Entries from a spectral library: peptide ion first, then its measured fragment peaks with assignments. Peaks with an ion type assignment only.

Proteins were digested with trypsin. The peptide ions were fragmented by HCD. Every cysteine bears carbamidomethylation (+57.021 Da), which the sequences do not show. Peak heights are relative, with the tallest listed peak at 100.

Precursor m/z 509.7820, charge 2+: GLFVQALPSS
m=101.0716;h=2.3[immonium Q] m=106.0503;h=7.9[y1] m=120.0811;h=100.0[immonium F] m=143.1181;h=29.5[a2] m=171.1127;h=8.4[b2] m=175.0714;h=5.3[y2-18] m=193.0824;h=12.7[y2] m=272.1241;h=12.1[y3-18] m=290.1347;h=78.7[y3] m=299.1714;h=17.1[int. VQA]
m=313.1872;h=10.1[int. QAL] m=318.1812;h=22.2[b3] m=375.2026;h=10.8[int. FVQ] m=403.2191;h=5.6[y4] m=417.2491;h=1.8[b4] m=446.2399;h=10.2[int. FVQA] m=488.2872;h=4.0[int. LFVQ] m=616.3448;h=5.8[b6]
P(correct): 99%

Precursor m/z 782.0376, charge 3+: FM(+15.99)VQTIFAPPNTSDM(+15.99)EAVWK
m=120.0812;h=100.0[immonium F] m=129.1025;h=26.2[y1-18] m=130.0865;h=17.6[y1-17] m=147.1130;h=36.9[y1] m=159.0919;h=58.2[immonium W] m=295.1119;h=36.8[b2] m=309.1558;h=15.4[int. PPN] m=311.1715;h=6.8[int. VQT-18] m=316.1654;h=8.4[y2-17] m=329.1813;h=4.5[int. VQT]
m=333.1922;h=58.3[y2] m=366.1830;h=4.7[a3] m=375.1721;h=7.9[int. M(+15.99)VQ] m=394.1798;h=17.7[b3] m=410.2034;h=16.9[int. PPNT] m=415.2337;h=7.2[y3-17] m=432.2630;h=6.5[y3] m=458.2403;h=4.5[b4-64] m=503.2996;h=6.9[y4] m=522.2383;h=15.2[b4]
m=605.2752;h=16.8[b5-18] m=612.2666;h=7.8[int. PPNTSD] m=614.3267;h=22.0[y5-18] m=623.2831;h=5.6[b5] m=647.2906;h=6.3[y11(2+)] m=663.8199;h=33.8[y12-64(2+)] m=686.8148;h=6.1[y12-18(2+)] m=687.3148;h=8.8[y12-17(2+)] m=695.8184;h=55.1[y12(2+)] m=718.3630;h=15.4[b6-18]
m=736.3672;h=13.8[b6] m=865.4232;h=5.3[b7-18] m=1229.5824;h=13.0[y11-64] m=1293.5731;h=24.3[y11] m=1390.6311;h=12.8[y12]
P(correct): 99%

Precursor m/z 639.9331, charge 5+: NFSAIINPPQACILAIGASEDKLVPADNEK
m=120.0812;h=56.0[immonium F] m=129.1025;h=33.3[y1-18] m=130.0866;h=10.6[y1-17] m=133.0433;h=7.9[immonium C(cam)] m=147.1128;h=19.5[y1] m=157.1339;h=8.0[int. AI-28] m=171.1130;h=3.6[int. IG] m=185.1287;h=4.8[int. AI] m=226.1190;h=7.8[int. PQ] m=228.1346;h=13.0[int. IN]
m=234.1239;h=35.9[a2] m=242.1504;h=3.4[int. AIG] m=242.1868;h=3.0[int. KL] m=244.1293;h=10.9[int. DK] m=258.1451;h=3.4[y2-18] m=262.1187;h=24.0[b2] m=272.1605;h=3.0[int. SAI] m=276.1555;h=2.9[y2] m=323.1720;h=11.8[int. PPQ] m=331.1400;h=14.1[b3-18]
m=337.1612;h=17.5[y6(2+)] m=341.2196;h=3.5[int. IIN] m=373.1717;h=3.3[y3-17] m=390.1992;h=15.1[y3] m=394.2095;h=9.1[int. PPQA] m=402.1777;h=19.4[b4-18] m=420.1890;h=10.9[b4] m=505.2262;h=7.3[y4] m=516.2449;h=4.4[b5-17] m=527.2106;h=7.2[int. PADNE]
m=533.2741;h=25.4[b5] m=554.2399;h=16.8[int. PPQAC] m=576.2643;h=7.2[y5] m=646.3563;h=11.3[b6] m=655.3045;h=8.5[y6-18] m=656.2894;h=8.8[y6-17] m=667.3243;h=14.1[int. PPQACI] m=673.3145;h=100.0[y6] m=736.8656;h=20.4[y14(2+)] m=760.3981;h=9.0[b7]
m=772.3792;h=17.9[y7] m=780.4094;h=15.0[y22(3+)] m=784.4098;h=7.9[y15-18(2+)] m=793.4078;h=8.4[y15(2+)] m=828.9280;h=10.1[y16(2+)] m=829.4282;h=13.7[y16(2+)+i] m=867.4653;h=2.9[y8-18] m=885.4658;h=18.0[y8]
P(correct): 98%

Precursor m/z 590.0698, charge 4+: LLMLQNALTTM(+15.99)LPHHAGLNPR
m=101.0715;h=7.8[immonium Q] m=110.0717;h=9.5[immonium H] m=175.1192;h=16.0[y1] m=199.1808;h=100.0[a2] m=227.1757;h=63.0[b2] m=242.1497;h=21.4[int. AGL] m=255.1451;h=15.0[y2-17] m=272.1718;h=27.3[y2] m=299.1717;h=5.9[int. NAL] m=314.1465;h=5.9[int. QNA]
m=350.1385;h=6.3[int. TTM(+15.99)] m=356.1919;h=7.9[int. LQN] m=358.2154;h=26.4[b3] m=382.7112;h=14.1[y7(2+)] m=427.2301;h=8.3[int. LQNA] m=451.2409;h=8.7[y8(2+)] m=471.2990;h=6.1[b4] m=499.2987;h=5.5[y4] m=499.7690;h=26.6[y9(2+)] m=556.3179;h=18.3[y5]
m=627.3575;h=44.4[y6] m=680.3520;h=18.8[y12(2+)] m=696.3749;h=6.9[b6-17] m=698.8777;h=35.6[y13-64(2+)] m=713.4008;h=19.8[b6] m=730.8754;h=27.3[y13(2+)] m=764.4164;h=55.9[y7] m=767.4164;h=6.0[b7-17] m=784.4381;h=7.6[b7] m=787.4190;h=9.0[y14(2+)]
m=901.4745;h=6.3[y8] m=998.5283;h=93.5[y9] m=1111.6086;h=8.5[y10]
P(correct): 99%